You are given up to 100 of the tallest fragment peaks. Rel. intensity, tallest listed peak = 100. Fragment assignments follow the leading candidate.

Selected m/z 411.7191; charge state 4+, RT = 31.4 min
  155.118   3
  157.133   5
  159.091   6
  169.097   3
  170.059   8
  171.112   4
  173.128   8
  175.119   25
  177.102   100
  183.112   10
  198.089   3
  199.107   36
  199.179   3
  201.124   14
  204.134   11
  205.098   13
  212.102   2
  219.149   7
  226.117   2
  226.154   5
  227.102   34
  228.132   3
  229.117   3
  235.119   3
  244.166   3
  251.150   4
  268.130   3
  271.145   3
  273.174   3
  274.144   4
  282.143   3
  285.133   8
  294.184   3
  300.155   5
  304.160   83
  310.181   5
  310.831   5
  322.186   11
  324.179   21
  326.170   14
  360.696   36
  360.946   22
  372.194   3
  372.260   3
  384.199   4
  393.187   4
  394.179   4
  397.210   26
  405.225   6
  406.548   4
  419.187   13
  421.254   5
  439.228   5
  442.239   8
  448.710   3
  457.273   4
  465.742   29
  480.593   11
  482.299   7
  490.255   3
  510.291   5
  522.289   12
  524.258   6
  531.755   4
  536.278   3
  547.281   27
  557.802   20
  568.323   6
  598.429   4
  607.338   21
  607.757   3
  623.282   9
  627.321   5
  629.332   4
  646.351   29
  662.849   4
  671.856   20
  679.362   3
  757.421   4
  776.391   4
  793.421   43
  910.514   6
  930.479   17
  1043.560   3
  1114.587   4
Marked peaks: 175.119 y(1) | 304.160 y(2) | 419.187 y(3) | 547.281 y(4) | 274.144 y(4)^2 | 646.351 y(5) | 793.421 y(6) | 397.210 y(6)^2 | 930.479 y(7) | 465.742 y(7)^2 | 310.831 y(7)^3 | 1043.560 y(8) | 522.289 y(8)^2 | 1114.587 y(9) | 557.802 y(9)^2 | 607.338 y(10)^2 | 405.225 y(10)^3 | 671.856 y(11)^2 | 480.593 y(12)^3 | 360.696 y(12)^4 | 205.098 b(2) | 629.332 y(5)-NH3 | 776.391 y(6)-NH3 | 662.849 y(11)-H2O^2 | 177.102 a(2) | 171.112 int VA | 199.107 int PE-CO | 201.124 int EV-CO | 227.102 int PE | 229.117 int EV | 251.150 int LH | 282.143 int EVA-H2O | 285.133 int HF | 300.155 int EVA | 322.186 int ALH | 326.170 int PEV | 384.199 int HFV | 421.254 int VALH | 510.291 int PEVAL | 360.946 y(12)^4 iso1
Plausible peptides:
* GFPEVALHFVKDER, 99%
Molecular formula: C76H114N20O21
Precursor mass error: +0.3 ppm
Explained intensity: 77%
Bonds covered: 12 of 13
Measured neutral mass: 1642.847 Da

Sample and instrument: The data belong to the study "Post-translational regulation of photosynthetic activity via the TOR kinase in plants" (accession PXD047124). Sampled organism(s): Nicotiana benthamiana. Sample conditions: material: leaf; treatment: vehicle (DMSO). Protease: trypsin. Instrument used: Q Exactive. Fragmentation used: HCD.